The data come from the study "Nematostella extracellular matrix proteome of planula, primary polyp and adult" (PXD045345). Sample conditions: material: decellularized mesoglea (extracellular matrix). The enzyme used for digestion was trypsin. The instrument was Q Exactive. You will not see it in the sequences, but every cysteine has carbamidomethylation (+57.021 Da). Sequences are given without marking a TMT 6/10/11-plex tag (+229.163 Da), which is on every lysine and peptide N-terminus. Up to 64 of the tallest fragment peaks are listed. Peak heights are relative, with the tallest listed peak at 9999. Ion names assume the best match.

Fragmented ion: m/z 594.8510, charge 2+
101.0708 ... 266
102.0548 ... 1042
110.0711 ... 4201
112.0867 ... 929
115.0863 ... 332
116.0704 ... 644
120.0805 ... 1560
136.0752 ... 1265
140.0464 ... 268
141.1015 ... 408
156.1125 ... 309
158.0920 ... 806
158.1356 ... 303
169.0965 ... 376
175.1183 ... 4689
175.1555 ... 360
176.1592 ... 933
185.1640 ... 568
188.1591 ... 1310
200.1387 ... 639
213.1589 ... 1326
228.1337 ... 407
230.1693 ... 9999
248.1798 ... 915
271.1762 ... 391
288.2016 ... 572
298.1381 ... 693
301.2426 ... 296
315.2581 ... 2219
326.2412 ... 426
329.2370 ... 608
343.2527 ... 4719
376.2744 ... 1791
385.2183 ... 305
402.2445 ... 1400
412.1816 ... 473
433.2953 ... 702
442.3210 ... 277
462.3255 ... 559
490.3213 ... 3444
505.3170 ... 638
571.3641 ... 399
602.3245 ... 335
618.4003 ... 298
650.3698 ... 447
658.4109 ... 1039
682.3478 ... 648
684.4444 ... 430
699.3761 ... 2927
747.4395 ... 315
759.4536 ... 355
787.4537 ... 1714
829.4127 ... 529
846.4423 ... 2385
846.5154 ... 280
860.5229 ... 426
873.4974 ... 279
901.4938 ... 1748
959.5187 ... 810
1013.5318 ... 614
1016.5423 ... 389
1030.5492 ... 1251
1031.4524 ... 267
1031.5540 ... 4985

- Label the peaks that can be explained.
  175.12 y1 | 288.20 y2 | 402.24 y3 | 602.32 y5 | 699.38 y6 | 846.44 y7 | 343.25 b1 | 490.32 b2 | 658.41 b4 | 787.45 b5 | 901.49 b6 | 158.09 y1-NH3 | 271.18 y2-NH3 | 385.22 y3-NH3 | 682.35 y6-NH3 | 829.41 y7-NH3 | 315.26 a1 | 462.33 a2 | 759.45 a5 | 873.50 a6 | 141.10 internal PA-CO | 169.10 internal PA | 200.14 internal NI-CO | 228.13 internal NI | 298.14 internal PAE | 412.18 internal PAEN | 102.05 imm E | 112.09 imm R-NH3 | 120.08 imm F | 230.17 intact tag

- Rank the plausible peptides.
  LFPAENIR [99%]

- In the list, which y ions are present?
  y1, y2, y3, y5, y6 and y7.

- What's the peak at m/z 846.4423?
  The peak at m/z 846.4423 is assigned to y7, which represents the last 7 residues (FPAENIR), charge 1+.